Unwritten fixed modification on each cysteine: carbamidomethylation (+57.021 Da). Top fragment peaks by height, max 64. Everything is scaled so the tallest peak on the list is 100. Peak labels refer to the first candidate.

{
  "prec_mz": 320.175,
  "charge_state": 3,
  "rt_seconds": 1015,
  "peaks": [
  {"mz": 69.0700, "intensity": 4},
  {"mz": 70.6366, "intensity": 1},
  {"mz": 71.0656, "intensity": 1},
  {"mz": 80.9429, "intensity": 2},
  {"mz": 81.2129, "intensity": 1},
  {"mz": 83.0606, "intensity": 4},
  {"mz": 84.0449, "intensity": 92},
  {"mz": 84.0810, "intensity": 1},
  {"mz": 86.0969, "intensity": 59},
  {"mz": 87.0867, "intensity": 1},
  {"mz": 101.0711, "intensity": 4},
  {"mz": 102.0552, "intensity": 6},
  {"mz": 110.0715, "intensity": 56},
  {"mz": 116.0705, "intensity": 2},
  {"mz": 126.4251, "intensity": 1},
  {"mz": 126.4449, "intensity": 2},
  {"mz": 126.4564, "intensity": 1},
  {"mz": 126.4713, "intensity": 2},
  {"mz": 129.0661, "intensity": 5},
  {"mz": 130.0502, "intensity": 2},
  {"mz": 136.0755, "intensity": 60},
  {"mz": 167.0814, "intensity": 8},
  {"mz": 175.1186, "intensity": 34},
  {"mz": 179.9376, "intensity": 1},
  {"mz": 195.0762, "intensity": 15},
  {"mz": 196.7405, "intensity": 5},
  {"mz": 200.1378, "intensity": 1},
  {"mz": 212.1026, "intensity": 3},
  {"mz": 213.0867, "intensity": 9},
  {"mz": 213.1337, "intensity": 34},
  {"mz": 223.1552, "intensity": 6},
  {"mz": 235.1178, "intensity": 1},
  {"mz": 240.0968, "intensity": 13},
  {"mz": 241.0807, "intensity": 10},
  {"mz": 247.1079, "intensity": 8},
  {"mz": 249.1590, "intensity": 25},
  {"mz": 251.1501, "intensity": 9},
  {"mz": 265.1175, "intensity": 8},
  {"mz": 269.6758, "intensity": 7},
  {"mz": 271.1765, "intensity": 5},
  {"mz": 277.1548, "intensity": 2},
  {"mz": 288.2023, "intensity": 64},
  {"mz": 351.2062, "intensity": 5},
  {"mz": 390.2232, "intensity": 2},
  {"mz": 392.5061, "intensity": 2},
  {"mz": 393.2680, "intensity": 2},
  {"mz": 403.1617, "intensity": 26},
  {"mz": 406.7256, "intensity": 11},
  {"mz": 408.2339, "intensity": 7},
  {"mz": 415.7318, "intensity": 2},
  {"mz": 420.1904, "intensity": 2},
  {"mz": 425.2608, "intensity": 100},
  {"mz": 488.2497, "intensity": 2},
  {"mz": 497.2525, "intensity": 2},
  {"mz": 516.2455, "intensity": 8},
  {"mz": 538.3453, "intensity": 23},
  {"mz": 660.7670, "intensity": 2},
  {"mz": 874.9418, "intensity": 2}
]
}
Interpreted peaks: y1 +R at 175.1186, y2 +I at 288.2023, y3 +H at 425.2608, y3(2+) at 213.1337, y4 +I at 538.3453, y4(2+) at 269.6758, y5(2+) +Y at 351.2062, y6(2+) +E at 415.7318, y2-NH3 at 271.1765, y3-NH3 at 408.2339, y6-H2O(2+) at 406.7256, b2-H2O at 240.0968, b2-NH3 at 241.0807, b3-H2O at 403.1617, b4-H2O at 516.2455, a1 at 101.0711, internal IH-CO at 223.1552, internal YI-CO at 249.1590, internal IH at 251.1501, internal YI at 277.1548, E-H2O immonium at 84.0449, L/I immonium at 86.0969, E immonium at 102.0552, H immonium at 110.0715, Y immonium at 136.0755
Call: QEYIHIR
Estimated confidence: very strong, 99%
Modified residues: none | Explained intensity: 86% | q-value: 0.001 | Species: Sordaria macrospora | Measured neutral mass: 957.503 Da | Cleavage: one end was not made by the enzyme | Order not fixed by the main ion series: none

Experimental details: Origin (species): Sordaria macrospora. Recorded for this sample: strain: R19027 (wild type); genotype: wild type; genome: PRJNA391581; material: mycelium; time: 7 days; medium: BMM liquid medium; method: trypsin digestion, pH 8. Protein digestion was performed with trypsin.